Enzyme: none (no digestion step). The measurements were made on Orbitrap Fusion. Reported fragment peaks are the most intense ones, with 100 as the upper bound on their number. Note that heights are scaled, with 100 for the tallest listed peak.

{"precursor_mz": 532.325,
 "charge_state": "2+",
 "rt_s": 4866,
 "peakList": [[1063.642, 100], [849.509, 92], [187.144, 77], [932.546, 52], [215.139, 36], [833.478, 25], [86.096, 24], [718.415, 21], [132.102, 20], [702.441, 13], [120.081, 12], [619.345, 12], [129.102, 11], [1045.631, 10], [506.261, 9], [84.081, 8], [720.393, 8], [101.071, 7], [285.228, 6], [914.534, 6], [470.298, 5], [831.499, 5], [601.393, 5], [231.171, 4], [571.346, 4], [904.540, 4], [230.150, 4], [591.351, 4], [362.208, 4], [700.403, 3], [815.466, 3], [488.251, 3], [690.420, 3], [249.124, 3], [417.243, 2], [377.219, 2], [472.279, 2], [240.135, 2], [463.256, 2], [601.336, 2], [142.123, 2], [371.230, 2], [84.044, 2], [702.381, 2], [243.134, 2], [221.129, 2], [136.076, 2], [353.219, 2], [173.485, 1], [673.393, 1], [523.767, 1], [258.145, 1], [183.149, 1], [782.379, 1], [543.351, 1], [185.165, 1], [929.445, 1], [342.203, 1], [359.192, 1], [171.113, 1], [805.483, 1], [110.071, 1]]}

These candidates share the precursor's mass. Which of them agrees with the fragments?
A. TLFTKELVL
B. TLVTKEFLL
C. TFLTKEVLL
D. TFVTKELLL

(A)
How many b and y ions match? 13 for A, 5 for B, 9 for C and 3 for D.

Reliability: very high
Peaks accounted for: 84.044 (E-H2O immonium), 84.081 (K-NH3 immonium), 86.096 (L/I immonium), 120.081 (F immonium), 132.102 (y1), 187.144 (a2), 215.139 (b2), 221.129 (internal FT-CO), 230.150 (internal TK), 231.171 (y2), 240.135 (internal KE-H2O), 243.134 (internal EL), 249.124 (internal FT), 258.145 (internal KE), 342.203 (internal ELV), 353.219 (internal KEL-H2O), 359.192 (internal TKE), 362.208 (b3), 371.230 (internal KEL), 377.219 (internal FTK), 417.243 (b7²⁺), 463.256 (b4), 470.298 (internal KELV), 472.279 (internal TKEL), 506.261 (internal FTKE), 591.351 (b5), 601.393 (y5), 702.381 (b6-H2O), 702.441 (y6), 720.393 (b6), 805.483 (a7), 815.466 (b7-H2O), 831.499 (y7-H2O), 833.478 (b7), 849.509 (y7), 914.534 (b8-H2O), 932.546 (b8), 1063.642 (p)